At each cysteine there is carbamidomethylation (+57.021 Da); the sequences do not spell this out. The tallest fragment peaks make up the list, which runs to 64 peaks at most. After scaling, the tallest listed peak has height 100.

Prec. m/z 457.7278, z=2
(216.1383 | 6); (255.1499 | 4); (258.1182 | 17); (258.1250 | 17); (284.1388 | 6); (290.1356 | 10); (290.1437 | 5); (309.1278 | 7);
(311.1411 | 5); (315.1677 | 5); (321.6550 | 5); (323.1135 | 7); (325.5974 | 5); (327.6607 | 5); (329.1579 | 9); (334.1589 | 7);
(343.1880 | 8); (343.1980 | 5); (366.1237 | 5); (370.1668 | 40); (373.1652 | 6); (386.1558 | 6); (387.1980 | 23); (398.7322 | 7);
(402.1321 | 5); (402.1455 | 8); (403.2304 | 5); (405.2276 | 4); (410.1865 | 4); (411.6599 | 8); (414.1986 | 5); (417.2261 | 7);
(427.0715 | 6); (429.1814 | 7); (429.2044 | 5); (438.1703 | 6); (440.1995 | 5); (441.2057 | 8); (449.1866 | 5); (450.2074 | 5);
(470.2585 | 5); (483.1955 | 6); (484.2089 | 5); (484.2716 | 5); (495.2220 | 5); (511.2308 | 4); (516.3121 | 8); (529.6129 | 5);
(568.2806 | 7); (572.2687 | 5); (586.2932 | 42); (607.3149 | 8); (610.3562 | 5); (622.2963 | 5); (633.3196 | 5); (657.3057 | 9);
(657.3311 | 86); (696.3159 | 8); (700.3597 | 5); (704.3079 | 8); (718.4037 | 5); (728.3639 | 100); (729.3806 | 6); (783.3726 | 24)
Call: WAAQAPDR
Probability correct: 98%
Modified residues: none | Formula: C40H59N13O12 | Theoretical neutral mass: 913.4406 Da | Precursor mass error: +0.5 ppm | Matched intensity: 51% | Backbone bonds with an ion: 5 of 7 | Precursor neutral mass: 913.441 Da
Identified fragments:
258.1250 → b2
290.1437 → y2
329.1579 → b3
370.1668 → y3-NH3
387.1980 → y3
440.1995 → b4-NH3
441.2057 → y4-NH3
511.2308 → b5-NH3
568.2806 → y5-H2O
586.2932 → y5
657.3311 → y6
728.3639 → y7

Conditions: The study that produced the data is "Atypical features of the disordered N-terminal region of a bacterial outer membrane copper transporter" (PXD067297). This one is from Caulobacter vibrioides NA1000. Peptides were generated by digestion with trypsin. Acquired on timsTOF Pro.